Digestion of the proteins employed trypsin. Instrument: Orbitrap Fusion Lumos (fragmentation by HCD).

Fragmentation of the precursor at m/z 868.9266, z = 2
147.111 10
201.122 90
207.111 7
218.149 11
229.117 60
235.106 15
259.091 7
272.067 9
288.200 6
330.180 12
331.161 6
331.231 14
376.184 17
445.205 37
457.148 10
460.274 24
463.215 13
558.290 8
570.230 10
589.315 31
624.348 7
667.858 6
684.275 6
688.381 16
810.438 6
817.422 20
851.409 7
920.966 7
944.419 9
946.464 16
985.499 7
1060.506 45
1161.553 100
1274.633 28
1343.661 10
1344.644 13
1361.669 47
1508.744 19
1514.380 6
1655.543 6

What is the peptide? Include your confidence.
1. DIFSLTNEEVQ(+0.98)ELAK (99%)

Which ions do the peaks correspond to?
147.111 y1 | 218.149 y2 | 331.231 y3 | 460.274 y4 | 589.315 y5 | 688.381 y6 | 817.422 y7 | 946.464 y8 | 1060.506 y9 | 1161.553 y10 | 1274.633 y11 | 1361.669 y12 | 1508.744 y13 | 229.117 b2 | 376.184 b3 | 463.215 b4 | 1343.661 y12-H2O | 1344.644 y12-NH3 | 445.205 b4-H2O | 558.290 b5-H2O | 201.122 a2 | 207.111 int(FS-CO) | 235.106 int(FS) | 259.091 int(EE)